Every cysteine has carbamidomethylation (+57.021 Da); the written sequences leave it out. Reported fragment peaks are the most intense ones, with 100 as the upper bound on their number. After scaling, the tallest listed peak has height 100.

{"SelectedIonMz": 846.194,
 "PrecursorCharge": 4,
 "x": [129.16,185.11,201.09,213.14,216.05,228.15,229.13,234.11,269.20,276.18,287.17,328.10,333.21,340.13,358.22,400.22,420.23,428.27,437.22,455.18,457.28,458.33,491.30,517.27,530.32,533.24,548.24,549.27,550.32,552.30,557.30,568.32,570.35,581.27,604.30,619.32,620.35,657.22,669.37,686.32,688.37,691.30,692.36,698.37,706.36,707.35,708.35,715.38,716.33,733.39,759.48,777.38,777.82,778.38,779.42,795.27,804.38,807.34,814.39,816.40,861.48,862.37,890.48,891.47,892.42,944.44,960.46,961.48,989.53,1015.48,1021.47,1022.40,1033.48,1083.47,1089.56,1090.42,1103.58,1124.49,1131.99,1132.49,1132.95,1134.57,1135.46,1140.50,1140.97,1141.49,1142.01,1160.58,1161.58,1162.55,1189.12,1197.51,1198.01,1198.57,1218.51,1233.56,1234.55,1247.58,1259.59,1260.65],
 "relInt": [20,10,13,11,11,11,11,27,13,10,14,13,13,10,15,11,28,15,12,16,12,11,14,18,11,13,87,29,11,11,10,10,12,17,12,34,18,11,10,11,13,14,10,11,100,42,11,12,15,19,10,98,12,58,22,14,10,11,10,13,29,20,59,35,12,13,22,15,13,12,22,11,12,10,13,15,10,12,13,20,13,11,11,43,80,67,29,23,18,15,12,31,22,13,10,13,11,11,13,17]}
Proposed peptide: FKEQSLQVEAVTNDSFNKVDLVLASAGASVSK - near certain
Molecular formula: C148H241N39O51
Explained intensity: 48%
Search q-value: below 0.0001
Residues the ladder does not order: F1-K2, E3-Q4, S5-L6, T12-K18, V19-D20, S31-K32
Peak identities: y2 (234.11); b2 (276.18); y3 (333.21); y4 (420.23); y5 (491.30); y6-H2O (530.32); b4 (533.24); y6 (548.24); y6 isotope (549.27); y7 (619.32); y8-H2O (688.37); y8 (706.36); y8 isotope (707.35); b6-H2O (715.38); b6-NH3 (716.33); b6 (733.39); y9 (777.38); b7 (861.48); b7 isotope (862.37); y10 (890.48); y10 isotope (891.47); b8 (960.46); b8 isotope (961.48); y11 (989.53); b18^2+ (1033.48); b9 (1089.56); b20^2+ (1140.97); b10 (1160.58); b10 isotope (1161.58); b21^2+ (1197.51); b11 (1259.59)

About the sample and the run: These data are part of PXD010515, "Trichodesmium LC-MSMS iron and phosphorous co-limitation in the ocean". The sample is from Trichodesmium erythraeum IMS101. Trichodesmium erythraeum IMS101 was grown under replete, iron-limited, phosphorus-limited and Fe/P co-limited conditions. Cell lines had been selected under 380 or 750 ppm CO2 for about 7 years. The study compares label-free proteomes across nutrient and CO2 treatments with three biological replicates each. Sample details: strain: IMS101. Enzyme used for proteolysis: trypsin. The data come from Orbitrap Fusion. The fragment scans are low resolution (about ±0.5 m/z).